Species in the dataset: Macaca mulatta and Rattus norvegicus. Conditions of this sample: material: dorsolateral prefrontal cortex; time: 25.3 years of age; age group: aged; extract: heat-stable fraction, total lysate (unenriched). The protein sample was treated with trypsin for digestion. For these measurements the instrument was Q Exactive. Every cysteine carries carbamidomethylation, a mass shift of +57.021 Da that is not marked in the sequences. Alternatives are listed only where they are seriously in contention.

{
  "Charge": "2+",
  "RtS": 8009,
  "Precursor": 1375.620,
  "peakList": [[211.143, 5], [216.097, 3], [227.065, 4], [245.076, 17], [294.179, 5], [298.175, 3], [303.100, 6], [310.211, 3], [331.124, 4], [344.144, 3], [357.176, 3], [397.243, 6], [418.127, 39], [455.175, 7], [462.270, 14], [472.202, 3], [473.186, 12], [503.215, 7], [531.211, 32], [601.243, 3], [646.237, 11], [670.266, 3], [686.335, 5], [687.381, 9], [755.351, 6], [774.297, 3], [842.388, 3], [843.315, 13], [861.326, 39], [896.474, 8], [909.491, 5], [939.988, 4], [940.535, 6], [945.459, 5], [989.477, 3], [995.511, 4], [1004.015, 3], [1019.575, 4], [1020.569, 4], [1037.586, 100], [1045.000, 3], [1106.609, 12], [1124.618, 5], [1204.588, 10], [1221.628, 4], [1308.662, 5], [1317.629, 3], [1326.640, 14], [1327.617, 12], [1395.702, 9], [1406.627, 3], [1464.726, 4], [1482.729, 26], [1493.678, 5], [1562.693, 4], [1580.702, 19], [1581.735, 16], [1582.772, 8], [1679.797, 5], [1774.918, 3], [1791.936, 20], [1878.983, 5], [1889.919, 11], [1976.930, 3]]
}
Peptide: [Acetyl]-MEDLDQSPLVSSSDS[Phospho]PPRPQPAFK
Confidence: very high, 98%
Modified residues: acetylation on the N-terminus and phosphorylation on S15
Elemental formula: C115H181N30O44PS
Calculated mass: 2749.2306 Da
Intensity explained: 84%
Cleavages seen: 15 of 23
Taxon: Macaca mulatta
Residues the ladder does not order: M1-E2, P8-V10, S13-D14, P17-R18, P19-Q20, P21-A22, F23-K24
Peaks accounted for: int. PL = 211.143; int. QS = 216.097; int. ED-H2O = 227.065; int. ED = 245.076; y2 = 294.179; int. SPL = 298.175; b2 = 303.100; int. PLV = 310.211; int. DQS = 331.124; int. DLD = 344.144; int. LDQ = 357.176; int. SPLV = 397.243; b3 = 418.127; y4 = 462.270; int. DLDQ = 472.202; int. EDLD = 473.186; a4 = 503.215; b4 = 531.211; b5 = 646.237; y6 = 687.381; b6 = 774.297; b7-H2O = 843.315; b7 = 861.326; y17-H3PO4++ = 896.474; y18-H3PO4++ = 939.988; y8 = 940.535; y17++ = 945.459; y19-H3PO4++ = 1004.015; y9-NH3 = 1020.569; y9 = 1037.586; y10-H3PO4 = 1106.609; y10 = 1204.588; y11-H3PO4 = 1221.628; y12-H3PO4 = 1308.662; p-H3PO4++ = 1326.640; y13-H3PO4 = 1395.702; y12 = 1406.627; y14-H3PO4 = 1482.729; y13 = 1493.678; y14-H2O = 1562.693; y14 = 1580.702; y17-H3PO4 = 1791.936; y18-H3PO4 = 1878.983; y17 = 1889.919; y18 = 1976.930